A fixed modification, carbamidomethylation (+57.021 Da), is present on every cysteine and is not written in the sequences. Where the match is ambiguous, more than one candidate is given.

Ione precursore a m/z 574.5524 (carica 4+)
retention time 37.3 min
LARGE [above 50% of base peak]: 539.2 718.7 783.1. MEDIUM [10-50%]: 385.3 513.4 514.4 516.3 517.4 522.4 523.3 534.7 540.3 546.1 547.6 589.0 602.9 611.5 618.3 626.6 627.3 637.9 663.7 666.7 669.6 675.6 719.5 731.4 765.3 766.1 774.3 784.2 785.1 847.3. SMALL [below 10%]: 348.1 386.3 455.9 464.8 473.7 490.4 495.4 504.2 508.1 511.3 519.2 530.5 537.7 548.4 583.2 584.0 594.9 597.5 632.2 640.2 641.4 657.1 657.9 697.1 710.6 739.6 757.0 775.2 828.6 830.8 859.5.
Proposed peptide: KAAM[+15.9949]EALQSQALHATSQQPLR
How sure: fairly confident, 95%
Matched intensity: 31%
Backbone bonds with an ion: 7 of 20
Species: Rattus norvegicus
What each peak is: 385.3 = y3; 386.3 = y3 M+1; 513.4 = y4; 514.4 = y4 M+1; 537.7 = b10++; 611.5 = y11++; 618.3 = b6; 675.6 = y12++; 718.7 = y13++; 731.4 = b7; 783.1 = y14++; 859.5 = b8

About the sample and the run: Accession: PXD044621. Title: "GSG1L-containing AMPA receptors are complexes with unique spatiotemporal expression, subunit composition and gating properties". The material is from Rattus norvegicus. Sample details: material: brain membranes; extract: affinity purified protein complexes, in-gel tryptic digest. The digest was prepared with trypsin. Recorded on LTQ Orbitrap Elite. Fragment m/z values are accurate only to about 0.5.